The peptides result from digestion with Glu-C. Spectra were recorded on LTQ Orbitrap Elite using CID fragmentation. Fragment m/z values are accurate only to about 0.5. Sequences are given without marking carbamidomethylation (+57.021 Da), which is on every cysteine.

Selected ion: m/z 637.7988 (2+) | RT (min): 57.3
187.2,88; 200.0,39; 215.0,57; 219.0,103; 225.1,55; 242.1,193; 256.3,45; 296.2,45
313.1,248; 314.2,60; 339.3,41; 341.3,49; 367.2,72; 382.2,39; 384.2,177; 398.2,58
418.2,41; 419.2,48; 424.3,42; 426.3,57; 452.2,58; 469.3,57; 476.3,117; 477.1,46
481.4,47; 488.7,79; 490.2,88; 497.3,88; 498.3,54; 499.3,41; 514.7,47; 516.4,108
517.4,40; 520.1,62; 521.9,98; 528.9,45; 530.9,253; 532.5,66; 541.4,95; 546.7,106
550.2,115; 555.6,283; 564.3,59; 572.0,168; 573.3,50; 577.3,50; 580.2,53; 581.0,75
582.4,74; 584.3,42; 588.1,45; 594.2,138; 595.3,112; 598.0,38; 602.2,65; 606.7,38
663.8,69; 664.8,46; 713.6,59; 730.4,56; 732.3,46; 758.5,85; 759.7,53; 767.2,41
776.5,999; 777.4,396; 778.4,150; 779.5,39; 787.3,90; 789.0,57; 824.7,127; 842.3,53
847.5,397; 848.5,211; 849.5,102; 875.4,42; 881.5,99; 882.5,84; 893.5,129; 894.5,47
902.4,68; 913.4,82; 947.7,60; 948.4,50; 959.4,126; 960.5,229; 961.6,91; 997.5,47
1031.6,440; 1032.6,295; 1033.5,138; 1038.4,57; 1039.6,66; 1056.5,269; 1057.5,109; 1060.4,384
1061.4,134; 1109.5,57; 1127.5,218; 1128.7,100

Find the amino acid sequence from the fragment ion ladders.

Charge 2+ and m/z 637.7988 put the neutral mass of the precursor at 1273.583 Da.

y series (read from the C-terminus; start 19.018, water plus a proton):
y2 219.0: +200.0 = tentatively A + E, or L/I + S, or T + V, order unknown
y3 382.2: +163.2 = Y
y ion 787.3: +405.1 = an open gap
y ion 902.4: +115.1 = D
y ion 959.4: +57.0 = G
y ion 1060.4: +101.0 = T
Intact peptide (MH+) less the final y ion: 214.2 = tentatively D + V, or L/I + T, order unknown

Starting from a proton (1.007), the b series reads from the N-terminus:
b ion 602.2: +601.2 = an open gap
b ion 730.4: +128.2 = K/Q
b ion 893.5: +163.1 = Y
b ion 1056.5: +163.0 = Y
b ion 1127.5: +71.0 = A
From: last b ion; to: whole peptide (MH+ - H2O); difference: 129.1 = E

The complement of y 787.3 lies 113.9 from b 602.2: N

Combined: {214.2}TGDN(K/Q)YYAE. These steps give only the mass of each gap.

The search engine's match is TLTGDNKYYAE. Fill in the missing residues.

214.2: TL, 214.132 by calculation
The whole peptide comes to 1273.583 Da, against 1273.583 measured.

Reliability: 0.99
Annotated peaks: 219.0 [y2 +AE], 382.2 [y3 +Y], 787.3 [y6 +NKY], 902.4 [y7 +D], 959.4 [y8 +G], 1060.4 [y9 +T], 530.9 [y9²⁺], 602.2 [b6], 730.4 [b7 +K], 893.5 [b8 +Y], 1056.5 [b9 +Y], 1127.5 [b10 +A], 584.3 [b6-H2O], 875.4 [b8-H2O], 1038.4 [b9-H2O], 1039.6 [b9-NH3], 1109.5 [b10-H2O], 187.2 [a2], 894.5 [b8 isotope], 1057.5 [b9 isotope], 1061.4 [y9 isotope], 1128.7 [b10 isotope]